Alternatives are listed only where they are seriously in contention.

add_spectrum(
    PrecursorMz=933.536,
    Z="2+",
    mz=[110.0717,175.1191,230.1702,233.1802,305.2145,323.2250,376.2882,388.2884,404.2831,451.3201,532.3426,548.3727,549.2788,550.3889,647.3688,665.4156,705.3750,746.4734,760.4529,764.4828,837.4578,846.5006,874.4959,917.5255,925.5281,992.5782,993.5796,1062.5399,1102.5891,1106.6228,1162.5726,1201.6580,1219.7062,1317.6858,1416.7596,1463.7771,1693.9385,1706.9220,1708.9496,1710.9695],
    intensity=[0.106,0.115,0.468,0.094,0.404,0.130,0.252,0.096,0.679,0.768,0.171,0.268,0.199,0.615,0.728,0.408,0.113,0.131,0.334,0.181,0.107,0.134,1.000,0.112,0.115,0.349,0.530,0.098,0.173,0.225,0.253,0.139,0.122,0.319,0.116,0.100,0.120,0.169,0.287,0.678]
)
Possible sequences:
#1 (+304.21)-VQDLNPMVDVK(+304.21) (high, 99%)
Chemical formula: C70[13C]14H142N16[15N]4O24S
Calculated monoisotopic mass: 1865.0578 Da
Intensity explained: 60%
Bond coverage: 9 of 10
Protein match: SUMO-activating enzyme subunit 1 (SAE1, A0A9F2R2J5)
Taxon: Python bivittatus
Measured neutral mass: 1865.057 Da
Fragment assignments:
y1 451.3201
y2 550.3889
y3 665.4156
y4 764.4828
y6 992.5782
y7 1106.6228
y8 1219.7062
b1 404.2831
b2 532.3426
b3 647.3688
b4 760.4529
b5 874.4959
b7 1102.5891
b8 1201.6580
y4-H2O 746.4734
a1 376.2882
a5 846.5006
tag ion 305.2145

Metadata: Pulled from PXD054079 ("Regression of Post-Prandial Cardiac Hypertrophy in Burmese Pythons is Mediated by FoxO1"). Source species: Python bivittatus. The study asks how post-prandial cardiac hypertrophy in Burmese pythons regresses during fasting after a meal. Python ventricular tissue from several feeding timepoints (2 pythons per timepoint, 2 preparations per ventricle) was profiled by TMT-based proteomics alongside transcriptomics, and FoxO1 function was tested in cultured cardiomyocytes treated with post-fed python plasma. Experimental condition: material: heart ventricle tissue; mixed: pooled feeding timepoints (TMT multiplex). Protease: trypsin. The experiment used Q Exactive HF-X as its mass spectrometer. Multiply charged fragments may be listed at their singly charged m/z, since the data were charge-deconvoluted.